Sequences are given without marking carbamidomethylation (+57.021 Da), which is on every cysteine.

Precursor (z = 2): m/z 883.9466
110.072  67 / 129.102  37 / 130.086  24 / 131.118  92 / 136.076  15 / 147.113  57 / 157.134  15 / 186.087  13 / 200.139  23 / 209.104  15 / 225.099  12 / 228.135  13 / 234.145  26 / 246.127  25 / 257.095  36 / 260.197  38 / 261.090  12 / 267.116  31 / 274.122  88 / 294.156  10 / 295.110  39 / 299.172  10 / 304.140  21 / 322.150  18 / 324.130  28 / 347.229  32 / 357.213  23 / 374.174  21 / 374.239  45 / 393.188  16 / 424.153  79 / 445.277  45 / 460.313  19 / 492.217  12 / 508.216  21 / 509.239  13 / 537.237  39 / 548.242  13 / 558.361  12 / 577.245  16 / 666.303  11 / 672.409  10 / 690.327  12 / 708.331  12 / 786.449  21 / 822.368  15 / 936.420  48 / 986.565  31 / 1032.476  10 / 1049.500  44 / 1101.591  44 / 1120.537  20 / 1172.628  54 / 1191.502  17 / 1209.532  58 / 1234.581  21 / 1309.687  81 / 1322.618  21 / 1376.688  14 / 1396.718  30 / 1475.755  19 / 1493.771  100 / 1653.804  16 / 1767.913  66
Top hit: LCPSHADSLNNLANIK - 99%
Mods: only the fixed ones
Molecular formula: C74H123N23O25S
Calculated monoisotopic mass: 1765.8781 Da
Intensity explained: 59%
Backbone bonds with an ion: 14 of 15
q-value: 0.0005
Order taken from the database: S8-L9
Marked peaks: 147.113: y1, 260.197: y2, 374.239: y3, 445.277: y4, 558.361: y5, 672.409: y6, 786.449: y7, 986.565: y9, 1101.591: y10, 1172.628: y11, 1309.687: y12, 1396.718: y13, 1493.771: y14, 1653.804: y15, 274.122: b2, 666.303: b6, 1209.532: b11, 1322.618: b12, 129.102: y1-H2O, 130.086: y1-NH3, 357.213: y3-NH3, 1475.755: y14-H2O, 246.127: a2, 186.087: AN internal, 200.139: LN-CO internal, 209.104: HA internal, 225.099: SH internal, 228.135: LN internal, 299.172: NLA internal, 304.140: PSH-H2O internal, 322.150: PSH internal, 324.130: HAD internal, 393.188: PSHA internal, 508.216: PSHAD internal, 110.072: imm(H)

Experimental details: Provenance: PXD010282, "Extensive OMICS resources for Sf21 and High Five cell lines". Species listed for the study: Spodoptera frugiperda and Trichoplusia ni. Proteogenomic resource study building genome assemblies and gene predictions for the insect cell lines Sf21 (Spodoptera frugiperda) and High Five (Trichoplusia ni). Deep proteomes of each cell line were acquired to validate predicted genes; there is no experimental treatment. Sample conditions: strain: Sf21; material: cells; extract: tryptic peptides, high pH reversed-phase prefractionated; method: MaxQuant Andromeda peak list, HCD FTMS. Proteins were digested with trypsin. Processing: isotope clusters collapsed and converted to charge 1; other peaks left as measured.